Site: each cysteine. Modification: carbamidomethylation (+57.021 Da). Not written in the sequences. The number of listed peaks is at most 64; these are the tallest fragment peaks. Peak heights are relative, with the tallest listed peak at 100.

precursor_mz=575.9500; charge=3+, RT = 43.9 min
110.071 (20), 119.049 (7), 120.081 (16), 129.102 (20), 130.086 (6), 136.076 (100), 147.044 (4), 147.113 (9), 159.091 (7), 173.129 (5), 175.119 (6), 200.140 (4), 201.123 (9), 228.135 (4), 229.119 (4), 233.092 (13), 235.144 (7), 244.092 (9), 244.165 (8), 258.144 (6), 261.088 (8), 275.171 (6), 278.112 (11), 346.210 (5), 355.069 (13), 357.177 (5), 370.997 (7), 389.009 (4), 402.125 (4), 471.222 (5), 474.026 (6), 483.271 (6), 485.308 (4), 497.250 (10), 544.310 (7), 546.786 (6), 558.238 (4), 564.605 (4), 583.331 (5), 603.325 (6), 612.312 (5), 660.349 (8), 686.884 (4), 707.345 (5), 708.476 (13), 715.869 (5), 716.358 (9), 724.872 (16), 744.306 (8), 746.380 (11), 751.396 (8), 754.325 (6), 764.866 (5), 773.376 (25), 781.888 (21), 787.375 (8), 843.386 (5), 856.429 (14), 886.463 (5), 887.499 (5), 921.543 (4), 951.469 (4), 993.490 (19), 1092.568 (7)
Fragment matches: 147.113 (y1) | 275.171 (y2) | 346.210 (y3) | 483.271 (y4) | 612.312 (y5) | 856.429 (y7) | 993.490 (y8) | 497.250 (y8++) | 1092.568 (y9) | 546.786 (y9++) | 603.325 (y10++) | 660.349 (y11++) | 724.872 (y12++) | 781.888 (y13++) | 278.112 (b2) | 129.102 (y1-H2O) | 130.086 (y1-NH3) | 258.144 (y2-NH3) | 715.869 (y12-H2O++) | 716.358 (y12-NH3++) | 773.376 (y13-NH3++) | 261.088 (b2-NH3) | 200.140 (NL-CO internal) | 228.135 (NL internal) | 244.092 (NE internal) | 357.177 (ENL internal) | 471.222 (NENL internal) | 110.071 (imm H) | 136.076 (imm Y)
Possible identities:
1) YNENLVHMIEHAQK	99%
Modified residues: none
Monoisotopic mass: 1724.8304 Da
Precursor mass error: -1.3 ppm
Share of listed intensity explained: 62%
Bonds covered: 12 of 13
Source protein: Pre-mRNA-splicing factor SPF27 (BCAS2, O75934)
Protein's organism: Homo sapiens
Residues whose order the peaks leave open: M8-I9

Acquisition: Species sampled: Homo sapiens. Fragmentation technique: HCD.